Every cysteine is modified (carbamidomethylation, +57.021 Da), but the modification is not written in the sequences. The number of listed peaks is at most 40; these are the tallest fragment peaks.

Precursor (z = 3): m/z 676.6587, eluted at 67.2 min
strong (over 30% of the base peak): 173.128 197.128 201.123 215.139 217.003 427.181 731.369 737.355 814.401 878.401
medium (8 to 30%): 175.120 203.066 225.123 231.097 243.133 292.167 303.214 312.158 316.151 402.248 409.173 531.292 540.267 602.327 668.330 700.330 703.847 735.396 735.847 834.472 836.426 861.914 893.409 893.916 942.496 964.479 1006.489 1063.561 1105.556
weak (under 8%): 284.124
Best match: EISDLATEYKM[Oxidation]EAEQVR
Match probability: 0.99
Next best: none close
Molecular formula: C85H138N22O33S
Calculated mass: 2026.9517 Da
Bonds covered: 10 of 16
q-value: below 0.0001
From protein: Trigger factor (tig, Q8CWZ6)
Location: 383-399
Organism: Streptococcus mutans
Precursor neutral mass: 2026.954 Da
Peak identities:
y1	175.120
a2	215.139
b2-H2O	225.123
b2	243.133
b3-H2O	312.158
int ISD	316.151
y3	402.248
b4-H2O	427.181
y4	531.292
b5-H2O	540.267
y5	602.327
y11-CH4SO(2+)	668.330
y11(2+)	700.330
y12-CH4SO(2+)	703.847
y6	731.369
y12(2+)	735.847
y7-CH4SO	814.401
y7	878.401
y15(2+)	893.409
y15(2+) 13C	893.916
y8-CH4SO	942.496
y8	1006.489

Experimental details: The sample comes from Streptococcus mutans serotype C. Sample conditions: material: cytoplasmic membrane; medium: Terleckyj defined medium; genotype: sfp deletion. Protease for the digest: trypsin. Analysis was carried out on Q Exactive HF.